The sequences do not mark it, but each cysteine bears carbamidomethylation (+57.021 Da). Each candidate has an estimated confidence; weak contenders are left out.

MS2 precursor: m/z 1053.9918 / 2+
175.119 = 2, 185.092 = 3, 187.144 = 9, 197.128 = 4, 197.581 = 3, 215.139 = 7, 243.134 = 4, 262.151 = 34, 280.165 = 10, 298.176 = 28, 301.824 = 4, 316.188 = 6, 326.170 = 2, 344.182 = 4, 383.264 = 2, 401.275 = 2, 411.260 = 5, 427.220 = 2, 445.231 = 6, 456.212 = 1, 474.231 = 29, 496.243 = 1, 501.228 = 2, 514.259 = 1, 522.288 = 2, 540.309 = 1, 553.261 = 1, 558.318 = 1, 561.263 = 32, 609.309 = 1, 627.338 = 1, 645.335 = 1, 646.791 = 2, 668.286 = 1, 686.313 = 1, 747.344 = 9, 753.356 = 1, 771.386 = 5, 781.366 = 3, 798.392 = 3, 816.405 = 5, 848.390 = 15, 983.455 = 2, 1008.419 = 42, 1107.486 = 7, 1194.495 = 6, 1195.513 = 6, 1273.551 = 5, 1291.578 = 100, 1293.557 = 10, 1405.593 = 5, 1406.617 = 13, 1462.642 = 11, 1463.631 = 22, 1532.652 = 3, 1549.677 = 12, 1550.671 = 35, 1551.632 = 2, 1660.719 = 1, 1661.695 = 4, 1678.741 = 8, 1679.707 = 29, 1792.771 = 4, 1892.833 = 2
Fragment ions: 175.12 (y1 +R); 262.15 (y2 +S); 474.23 (y4 +PD); 561.26 (y5 +S); 747.34 (y6 +W); 848.39 (y7 +T); 1008.42 (y8 +C); 1107.49 (y9 +V); 1291.58 (y11 +PS); 1462.64 (y13 +GN); 1549.68 (y14 +S); 1892.83 (y17 +TIE); 215.14 (b2 +IT); 316.19 (b3 +T); 558.32 (b5 +IE); 645.34 (b6 +S); 816.41 (b8 +GN); 1273.55 (y11-18); 1532.65 (y14-17); 1660.72 (y15-18); 1661.70 (y15-17); 197.13 (b2-18); 298.18 (b3-18); 411.26 (b4-18); 540.31 (b5-18); 627.34 (b6-18); 798.39 (b8-18); 983.46 (b10-17); 187.14 (a2); 185.09 (int(PS)); 243.13 (int(IE)); 326.17 (int(TIE-18)); 344.18 (int(TIE)); 445.23 (int(TTIE))
Best hit: ITTIESGNPSVCTWSPDSR 99%
Elemental formula: C88H139N25O33S; Matched intensity: 68%; Cleavages seen: 13 of 18; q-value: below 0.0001; Taxon: Sordaria macrospora; Precursor neutral mass: 2105.969 Da; Stretches of unproven order: I1-T2, I4-E5, G7-N8, P9-S10, P16-D17

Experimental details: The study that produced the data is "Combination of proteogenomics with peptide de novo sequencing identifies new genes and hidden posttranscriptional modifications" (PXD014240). Organism: Sordaria macrospora. Cleaved with trypsin.